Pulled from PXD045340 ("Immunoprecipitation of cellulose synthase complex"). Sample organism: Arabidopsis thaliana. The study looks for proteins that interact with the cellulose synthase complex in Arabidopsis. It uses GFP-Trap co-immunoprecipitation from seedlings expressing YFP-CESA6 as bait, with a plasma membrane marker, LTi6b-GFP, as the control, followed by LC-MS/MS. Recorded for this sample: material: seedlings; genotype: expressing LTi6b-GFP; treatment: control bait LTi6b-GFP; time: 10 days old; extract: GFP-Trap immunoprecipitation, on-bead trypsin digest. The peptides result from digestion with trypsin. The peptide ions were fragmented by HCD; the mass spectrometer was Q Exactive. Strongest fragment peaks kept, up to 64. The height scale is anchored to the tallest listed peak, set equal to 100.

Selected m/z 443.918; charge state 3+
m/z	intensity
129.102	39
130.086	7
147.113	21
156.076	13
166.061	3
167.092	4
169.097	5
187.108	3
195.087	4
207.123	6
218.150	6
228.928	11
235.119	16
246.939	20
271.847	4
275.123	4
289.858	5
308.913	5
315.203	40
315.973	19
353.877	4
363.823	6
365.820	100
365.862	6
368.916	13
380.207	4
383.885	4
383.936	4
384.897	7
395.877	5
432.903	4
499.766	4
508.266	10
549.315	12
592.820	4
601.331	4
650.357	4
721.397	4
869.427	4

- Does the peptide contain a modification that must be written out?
  No, none to report.

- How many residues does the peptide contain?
  A total of 13 residues.

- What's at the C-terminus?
  The residue is lysine (K).

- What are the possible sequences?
  KKGGHTATPHPAK
Estimated probability: 99%
Competing matches: none in contention

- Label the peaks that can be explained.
  129.102: b2²⁺, 130.086: y1-NH3, 147.113: y1, 218.150: y2, 315.203: y3, 380.207: int. KGGH, 499.766: b10-NH3²⁺, 549.315: y5, 592.820: y12-NH3²⁺, 601.331: y12²⁺, 650.357: y6, 721.397: y7

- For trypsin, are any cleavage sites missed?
  Missed cleavages: 2; C-terminal to K1 and K2.

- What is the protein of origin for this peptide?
  Histone deacetylase HDT2 (HDT2, Q56WH4), residues 242 to 254 (other genes whose proteins hold it: 3).

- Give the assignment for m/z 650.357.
  Ion: y6. m/z: 650.357. Corresponds to the last 6 residues (TPHPAK), charge 1+.

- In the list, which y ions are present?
  y1, y2, y3, y5, y6, y7 and y12.